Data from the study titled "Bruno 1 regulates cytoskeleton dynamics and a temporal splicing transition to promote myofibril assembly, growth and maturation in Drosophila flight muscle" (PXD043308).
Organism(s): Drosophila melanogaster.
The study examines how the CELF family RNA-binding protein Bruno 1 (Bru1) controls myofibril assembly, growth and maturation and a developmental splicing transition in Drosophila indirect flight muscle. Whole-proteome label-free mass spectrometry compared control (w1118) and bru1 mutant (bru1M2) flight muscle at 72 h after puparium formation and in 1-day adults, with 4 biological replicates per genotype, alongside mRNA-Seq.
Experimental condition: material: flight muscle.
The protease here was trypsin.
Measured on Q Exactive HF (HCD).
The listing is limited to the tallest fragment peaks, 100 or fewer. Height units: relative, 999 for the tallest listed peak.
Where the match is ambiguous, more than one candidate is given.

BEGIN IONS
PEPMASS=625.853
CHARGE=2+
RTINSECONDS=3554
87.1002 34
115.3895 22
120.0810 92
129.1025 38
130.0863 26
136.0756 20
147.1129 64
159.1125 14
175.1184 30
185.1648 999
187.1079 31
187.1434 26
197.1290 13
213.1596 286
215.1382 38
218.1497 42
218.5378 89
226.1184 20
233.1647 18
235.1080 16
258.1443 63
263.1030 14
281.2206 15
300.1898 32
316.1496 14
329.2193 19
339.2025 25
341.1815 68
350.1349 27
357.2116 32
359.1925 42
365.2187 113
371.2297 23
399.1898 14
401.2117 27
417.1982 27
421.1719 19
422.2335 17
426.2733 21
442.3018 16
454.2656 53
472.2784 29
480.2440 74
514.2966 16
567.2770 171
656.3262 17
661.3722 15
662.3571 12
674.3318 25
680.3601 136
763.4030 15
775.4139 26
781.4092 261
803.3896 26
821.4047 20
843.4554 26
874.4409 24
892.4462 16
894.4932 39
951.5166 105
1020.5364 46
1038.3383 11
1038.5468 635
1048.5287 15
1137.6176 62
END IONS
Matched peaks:
* 147.1129 = y(1) +K
* 218.1497 = y(2) +A
* 365.2187 = y(3) +F
* 480.2440 = y(4) +D
* 567.2770 = y(5) +S
* 680.3601 = y(6) +L
* 781.4092 = y(7) +T
* 894.4932 = y(8) +L
* 951.5166 = y(9) +G
* 1038.5468 = y(10) +S
* 1137.6176 = y(11) +V
* 213.1596 = b(2) +IV
* 300.1898 = b(3) +S
* 357.2116 = b(4) +G
* 129.1025 = y(1)-H2O
* 130.0863 = y(1)-NH3
* 662.3571 = y(6)-H2O
* 763.4030 = y(7)-H2O
* 1020.5364 = y(10)-H2O
* 339.2025 = b(4)-H2O
* 185.1648 = a(2)
* 329.2193 = a(4)
* 159.1125 = int. VS-CO
* 187.1079 = int. VS
* 187.1434 = int. LT-CO
* 197.1290 = int. LT-H2O
* 215.1382 = int. LT
* 235.1080 = int. DF-CO
* 258.1443 = int. SGL
* 263.1030 = int. DF
* 316.1496 = int. LSD
* 350.1349 = int. SDF
* 359.1925 = int. SGLT
* 417.1982 = int. TLSD
* 421.1719 = int. SDFA
* 120.0810 = Imm-F
Candidate: IVSGLTLSDFAK
Estimated confidence: firm, 99%
Modified residues: none; Molecular formula: C57H95N13O18; Species: Drosophila melanogaster; Residues whose order the peaks leave open: none